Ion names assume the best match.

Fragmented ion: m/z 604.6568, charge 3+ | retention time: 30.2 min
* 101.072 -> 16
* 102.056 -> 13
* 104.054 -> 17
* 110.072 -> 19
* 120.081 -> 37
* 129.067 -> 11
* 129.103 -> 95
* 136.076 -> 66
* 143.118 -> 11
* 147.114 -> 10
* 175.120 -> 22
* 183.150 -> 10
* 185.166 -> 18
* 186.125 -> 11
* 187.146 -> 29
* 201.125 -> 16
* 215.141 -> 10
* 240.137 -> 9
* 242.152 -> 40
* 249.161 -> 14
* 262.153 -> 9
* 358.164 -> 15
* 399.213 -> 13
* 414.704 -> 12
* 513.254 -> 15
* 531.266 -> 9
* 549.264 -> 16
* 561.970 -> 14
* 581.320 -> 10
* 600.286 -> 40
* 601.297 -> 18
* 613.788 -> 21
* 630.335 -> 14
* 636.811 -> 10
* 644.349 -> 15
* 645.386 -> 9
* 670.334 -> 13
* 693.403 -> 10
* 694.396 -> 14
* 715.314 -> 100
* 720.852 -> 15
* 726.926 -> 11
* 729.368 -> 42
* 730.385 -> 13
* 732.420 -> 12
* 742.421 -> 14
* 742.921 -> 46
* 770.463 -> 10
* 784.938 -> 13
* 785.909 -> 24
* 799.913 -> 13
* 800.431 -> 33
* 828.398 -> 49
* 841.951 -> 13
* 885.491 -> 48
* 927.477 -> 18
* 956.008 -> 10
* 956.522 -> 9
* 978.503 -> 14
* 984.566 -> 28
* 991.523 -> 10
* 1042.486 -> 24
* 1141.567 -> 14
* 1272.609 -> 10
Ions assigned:
101.072	a2+
104.054	immonium M
110.072	immonium H
129.067	b2+
175.120	y1+
186.125	int. GK
242.152	b3+
262.153	y2+
358.164	y6++
399.213	y3+
414.704	y7++
513.254	y4+
561.970	y15+++
600.286	y5+
636.811	y11++
715.314	y6+
720.852	y13-NH3++
729.368	y13++
770.463	b8+
785.909	y14++
828.398	y7+
885.491	b9+
927.477	y8+
984.566	b10+
1042.486	y9+
1141.567	y10+
1272.609	y11+
Suggested sequence: AGLLGKMVDVLDSNHSR
How sure: confident, 99%
Modifications: none; Share of listed intensity explained: 48%; Organism: Acididesulfobacillus acetoxydans; Precursor neutral mass: 1810.949 Da; Order not shown by the fragments: A1-G2, G5-K6

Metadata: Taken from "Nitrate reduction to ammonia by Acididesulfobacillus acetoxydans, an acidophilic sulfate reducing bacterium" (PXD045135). Source species: Acididesulfobacillus acetoxydans. Sample conditions: strain: DSM 29876; material: cells; medium: anoxic basal medium with glycerol and yeast extract; time: mid-exponential phase; treatment: sulfate as electron acceptor (20 mM sulfate). The proteins underwent trypsin digestion. MS/MS on Orbitrap Exploris 480, fragmentation by HCD.